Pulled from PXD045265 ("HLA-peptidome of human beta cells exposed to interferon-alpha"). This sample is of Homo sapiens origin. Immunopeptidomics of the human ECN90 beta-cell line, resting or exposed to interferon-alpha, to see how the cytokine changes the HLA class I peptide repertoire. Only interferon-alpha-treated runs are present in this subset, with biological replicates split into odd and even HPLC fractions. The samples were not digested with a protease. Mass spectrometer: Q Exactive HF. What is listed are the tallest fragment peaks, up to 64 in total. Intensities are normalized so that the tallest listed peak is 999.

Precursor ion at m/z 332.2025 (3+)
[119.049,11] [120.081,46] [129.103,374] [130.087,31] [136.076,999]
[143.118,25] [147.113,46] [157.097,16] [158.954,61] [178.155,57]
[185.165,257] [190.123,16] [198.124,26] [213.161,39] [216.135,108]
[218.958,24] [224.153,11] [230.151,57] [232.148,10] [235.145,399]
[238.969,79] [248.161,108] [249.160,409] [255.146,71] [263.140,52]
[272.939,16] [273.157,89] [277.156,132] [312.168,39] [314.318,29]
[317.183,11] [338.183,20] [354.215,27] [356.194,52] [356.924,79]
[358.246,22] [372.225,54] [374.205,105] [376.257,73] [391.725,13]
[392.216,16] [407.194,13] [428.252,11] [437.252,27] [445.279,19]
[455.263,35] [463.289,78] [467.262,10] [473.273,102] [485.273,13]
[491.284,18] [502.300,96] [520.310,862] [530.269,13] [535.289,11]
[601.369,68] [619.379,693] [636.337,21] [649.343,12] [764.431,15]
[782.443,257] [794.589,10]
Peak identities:
y1 +K	147.113
y2 +T	248.161
y3 +K	376.257
y4 +S	463.289
y4^2	232.148
y5 +G	520.310
y6 +V	619.379
y7 +Y	782.443
y7^2	391.725
b2 +VL	213.161
y1-H2O	129.103
y1-NH3	130.087
y2-H2O	230.151
y3-H2O	358.246
y4-H2O	445.279
y5-H2O	502.300
y6-H2O	601.369
y7-H2O	764.431
a2	185.165
int VG	157.097
int SK-H2O	198.124
int SK	216.135
int YV-CO	235.145
int LY-CO	249.160
int GSK-H2O	255.146
int YV	263.140
int GSK	273.157
int LY	277.156
int SKT	317.183
int VGSK	372.225
int GSKT	374.205
int YVGS	407.194
imm. Y	136.076
ID: VLYVGSKTK [almost certain]
Monoisotopic mass: 993.5859 Da
Matched intensity: 86%
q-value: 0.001
From protein: Alpha-synuclein (SNCA, P37840)
Position in protein: 37-45
Protein's organism: Homo sapiens